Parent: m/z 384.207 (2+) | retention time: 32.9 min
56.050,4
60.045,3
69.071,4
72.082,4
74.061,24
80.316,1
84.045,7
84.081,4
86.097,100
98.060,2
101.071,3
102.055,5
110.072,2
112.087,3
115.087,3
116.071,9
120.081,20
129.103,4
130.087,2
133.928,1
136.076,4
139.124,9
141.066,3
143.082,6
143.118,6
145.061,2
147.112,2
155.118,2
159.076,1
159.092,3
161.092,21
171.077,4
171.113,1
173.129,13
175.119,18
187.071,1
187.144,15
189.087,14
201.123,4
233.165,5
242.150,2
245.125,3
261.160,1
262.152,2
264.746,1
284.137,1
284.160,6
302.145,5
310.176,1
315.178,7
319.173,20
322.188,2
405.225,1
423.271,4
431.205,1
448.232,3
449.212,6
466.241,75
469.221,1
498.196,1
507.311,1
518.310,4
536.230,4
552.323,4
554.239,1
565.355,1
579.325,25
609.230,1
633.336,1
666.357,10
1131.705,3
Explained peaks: Imm-L/I (86.097), y4+ (466.241), y5+ (579.325), a1+ (74.061), a2+ (161.092), y3+ (319.173), Imm-F (120.081), y1+ (175.119), b2+ (189.087), SI-CO internal (173.129), y6+ (666.357), b3-H2O+ (284.160), y4-NH3+ (449.212), y3-NH3+ (302.145), IF-CO internal (233.165), SI internal (201.123), b2-H2O+ (171.077), Imm-R-NH3 (112.087), y2-NH3+ (245.125), Imm-S (60.045), y4-H2O+ (448.232), y2+ (262.152), GS internal (145.061), IF internal (261.160)
Sequence: TSIFGSR
Estimated probability: 99%
PTMs: none; Calculated mass: 766.3974 Da; Share of listed intensity explained: 72%; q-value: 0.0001; Source protein: Galectin domain-containing protein (A0A3Q0KNB5); Taxon: Schistosoma mansoni; Precursor neutral mass: 766.399 Da

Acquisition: Biological source: Schistosoma mansoni. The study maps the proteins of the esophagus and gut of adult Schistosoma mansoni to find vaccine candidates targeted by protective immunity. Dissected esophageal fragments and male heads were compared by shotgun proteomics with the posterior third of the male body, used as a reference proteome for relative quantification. The sample: material: esophageal fragment; time: adult, 45 days after mouse infection. enzyme=trypsin.